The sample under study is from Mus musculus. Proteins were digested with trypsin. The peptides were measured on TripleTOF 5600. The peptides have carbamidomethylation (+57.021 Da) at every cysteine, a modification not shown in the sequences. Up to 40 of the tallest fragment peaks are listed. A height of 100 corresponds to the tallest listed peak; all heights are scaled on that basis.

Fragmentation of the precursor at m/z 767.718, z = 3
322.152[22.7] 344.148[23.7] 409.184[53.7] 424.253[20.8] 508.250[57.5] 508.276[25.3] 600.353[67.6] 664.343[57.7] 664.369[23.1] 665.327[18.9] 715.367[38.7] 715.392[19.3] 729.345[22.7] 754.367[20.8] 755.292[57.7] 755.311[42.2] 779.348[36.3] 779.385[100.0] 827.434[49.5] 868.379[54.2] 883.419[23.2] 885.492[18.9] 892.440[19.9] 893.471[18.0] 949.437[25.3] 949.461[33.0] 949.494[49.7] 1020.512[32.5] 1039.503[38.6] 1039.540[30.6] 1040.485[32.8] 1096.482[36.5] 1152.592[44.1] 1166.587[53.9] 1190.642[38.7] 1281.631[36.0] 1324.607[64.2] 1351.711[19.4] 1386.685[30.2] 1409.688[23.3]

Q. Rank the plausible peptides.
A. GVGPIKENDEIEAGIDGVVSM(+15.99)R
Confidence: firm
Also possible: none

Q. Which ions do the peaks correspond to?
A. 322.152 is y2, 409.184 is y3, 508.250 is y4, 664.343 is y6, 779.385 is y7, 892.440 is y8, 949.461 is y9, 1020.512 is y10, 424.253 is b5, 1039.503 is b10, 1152.592 is b11, 1281.631 is b12, 1409.688 is b14, 715.367 is y7-CH4SO, 664.369 is b7-NH3

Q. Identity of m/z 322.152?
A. The signal at m/z 322.152 corresponds to y2, namely the last 2 residues (MR), charge 1+.

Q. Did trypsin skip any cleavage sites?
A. 1 in total, after K6.